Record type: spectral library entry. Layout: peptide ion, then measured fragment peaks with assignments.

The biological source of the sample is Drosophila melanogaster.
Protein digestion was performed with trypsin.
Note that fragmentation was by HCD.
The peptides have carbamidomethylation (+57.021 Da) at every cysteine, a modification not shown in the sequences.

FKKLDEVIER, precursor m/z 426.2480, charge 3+
102.056  8 immonium E
110.072  12
120.081  100 immonium F
129.103  73
130.087  12
136.076  39
143.118  6
147.113  16
159.092  5
173.129  5
175.120  38 y1
185.165  5
199.182  6
201.124  6
209.383  41
209.395  7
215.140  7
229.156  23
249.161  10
260.198  8
303.401  12
304.162  30 y2
381.215  7 b6(2+)
399.273  7
416.753  8
417.247  80 y3
447.222  7
485.309  8 internal-KKLD
516.316  25 y4
517.355  7 b4
560.307  5
565.334  7 y9(2+)
614.357  6
627.347  5 y5-H2O
627.397  11
645.360  16 y5
760.386  12 y6
761.431  8
873.473  15 y7
1001.566  5 y8
Est. probability: 99%

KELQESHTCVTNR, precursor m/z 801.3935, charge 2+
104.146  6
111.874  5
117.115  5
129.103  8
175.120  6 y1
196.532  5
196.685  5
211.066  14
211.080  100
211.092  22
211.100  22
211.109  18
211.117  10
240.135  12 b2-H2O
242.152  6
265.075  5
296.377  6
303.398  36
315.203  16
317.207  7
318.214  12
368.206  5
390.211  7 y3
504.962  5
540.363  7
649.313  9 y5
707.386  15
745.901  7
750.359  15 y6
792.885  11 p-NH3(2+)
796.846  7
824.433  9
887.419  19 y7
974.449  27 y8
1103.490  21 y9
1231.553  8 y10
1233.532  7
Est. probability: 99%

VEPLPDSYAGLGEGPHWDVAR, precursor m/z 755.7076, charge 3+
136.076  9 immonium Y
175.120  13 y1
183.150  100 internal-PL-CO
201.124  40 a2
211.145  47 internal-PL
213.088  19 internal-PD
221.130  38
229.119  43 b2
249.124  24
263.140  45
279.099  13
300.120  20 internal-PDS
326.172  20 b3
345.226  19 y3
364.188  13
392.181  11
460.254  14 y4
493.230  14
568.283  11
609.623  16
609.957  23
646.334  15 y5
647.324  18 y12(2+)
682.842  19 y13(2+)
764.375  10 y14(2+)
796.376  12
807.890  26 y15(2+)
865.405  12 y16(2+)
880.446  15 y7
905.425  9 y17-NH3(2+)
913.931  76 y17(2+)
914.432  93 y17(2+)+i
937.469  32 y8
1019.501  10
1066.511  10 y9
1123.533  45 y10
1135.557  43
1236.618  9 y11
1293.640  29 y12
1364.676  17 y13
Est. probability: 99%